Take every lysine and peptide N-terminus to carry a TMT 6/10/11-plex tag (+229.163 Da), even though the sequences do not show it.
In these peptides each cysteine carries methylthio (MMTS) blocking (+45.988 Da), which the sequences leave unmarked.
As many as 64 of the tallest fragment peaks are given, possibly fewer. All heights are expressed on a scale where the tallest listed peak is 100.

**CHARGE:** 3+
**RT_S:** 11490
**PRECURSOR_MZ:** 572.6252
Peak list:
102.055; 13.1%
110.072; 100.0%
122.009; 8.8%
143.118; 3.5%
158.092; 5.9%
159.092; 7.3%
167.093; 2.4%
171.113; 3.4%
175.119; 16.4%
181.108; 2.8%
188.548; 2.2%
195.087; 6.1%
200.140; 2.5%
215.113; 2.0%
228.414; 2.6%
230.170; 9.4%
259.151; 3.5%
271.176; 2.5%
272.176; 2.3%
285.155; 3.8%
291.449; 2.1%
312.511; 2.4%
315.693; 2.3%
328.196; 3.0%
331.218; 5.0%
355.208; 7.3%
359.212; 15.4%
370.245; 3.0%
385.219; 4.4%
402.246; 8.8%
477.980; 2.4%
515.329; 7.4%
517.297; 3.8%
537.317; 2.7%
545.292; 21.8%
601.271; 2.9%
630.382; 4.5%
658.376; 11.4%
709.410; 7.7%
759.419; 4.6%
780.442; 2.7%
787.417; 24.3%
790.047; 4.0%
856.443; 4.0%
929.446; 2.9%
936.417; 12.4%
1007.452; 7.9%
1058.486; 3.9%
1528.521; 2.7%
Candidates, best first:
* EWIECAHGIGGIR (prob. 0.99)
Modified residues: only the fixed ones | Chemical formula: C72[13C]4H119N20[15N]O20S2 | Calculated mass: 1714.8486 Da | Error: +3.0 ppm | Bond coverage: 9 of 12 | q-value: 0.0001 | Protein match: NADH dehydrogenase [ubiquinone] iron-sulfur protein 5 (NDUFS5, G1TXG9) | Position in protein: 39-51 | Taxon: Oryctolagus cuniculus
Interpreted peaks: {"110.072": "imm. H", "787.417": "b4+", "545.292": "b2+", "175.119": "y1+", "359.212": "b1+", "102.055": "imm. E", "936.417": "b5+", "658.376": "b3+", "230.170": "whole tag", "402.246": "y4+", "1007.452": "b6+", "709.410": "y7+", "515.329": "y5+", "355.208": "y7++", "159.092": "imm. W", "195.087": "int(HG)", "158.092": "y1-NH3+", "331.218": "a1+", "759.419": "a4+", "630.382": "a3+", "385.219": "y4-NH3+", "1058.486": "y10+", "517.297": "a2+", "285.155": "int(GIGG)", "143.118": "int(GI-CO)", "171.113": "int(GI)", "328.196": "y3-NH3+", "601.271": "b8++", "929.446": "y9+", "780.442": "y8+", "271.176": "y2-NH3+", "167.093": "int(HG-CO)"}

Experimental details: Species sampled: Oryctolagus cuniculus. Experimental condition: strain: New Zealand White; material: left ventricular myocardium; tmt channels: daunorubicin-treated and saline control, 3 animals each. Proteolysis was carried out with trypsin. Spectra were acquired by HCD fragmentation; the instrument was Q Exactive.